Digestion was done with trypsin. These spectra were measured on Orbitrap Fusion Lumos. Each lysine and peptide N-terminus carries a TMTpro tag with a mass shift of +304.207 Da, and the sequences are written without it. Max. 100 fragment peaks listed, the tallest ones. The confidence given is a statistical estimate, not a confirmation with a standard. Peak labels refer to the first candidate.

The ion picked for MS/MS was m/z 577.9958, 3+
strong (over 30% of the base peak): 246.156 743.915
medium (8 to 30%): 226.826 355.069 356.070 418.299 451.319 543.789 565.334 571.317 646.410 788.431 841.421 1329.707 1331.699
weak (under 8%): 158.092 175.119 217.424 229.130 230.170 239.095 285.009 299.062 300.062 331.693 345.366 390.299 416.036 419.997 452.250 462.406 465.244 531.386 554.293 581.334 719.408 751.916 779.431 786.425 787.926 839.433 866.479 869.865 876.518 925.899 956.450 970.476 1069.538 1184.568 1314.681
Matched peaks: 175.119 y1 +R, 246.156 y2 +A, 571.317 y5 +PLD, 543.789 y9^2, 1314.681 y11 +LD, 418.299 b1 +L, 531.386 b2 +L, 646.410 b3 +D, 876.518 b5 +VM, 581.334 b7^2 +ER, 743.915 b10^2 +PLD, 779.431 b11^2 +A, 158.092 y1-NH3, 229.130 y2-NH3, 554.293 y5-NH3, 839.433 y7-NH3, 970.476 y8-NH3, 1069.538 y9-NH3, 1184.568 y10-NH3, 390.299 a1
First choice: LLDVMERPLDAR (secure, 99%)
Molecular formula: C69[13C]7H131N19[15N]2O22S
Calculated monoisotopic mass: 1730.9674 Da
Error: -1.0 ppm
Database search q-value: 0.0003
Precursor neutral mass: 1730.966 Da
Order taken from the database: V4-M5, E6-R7, P8-D10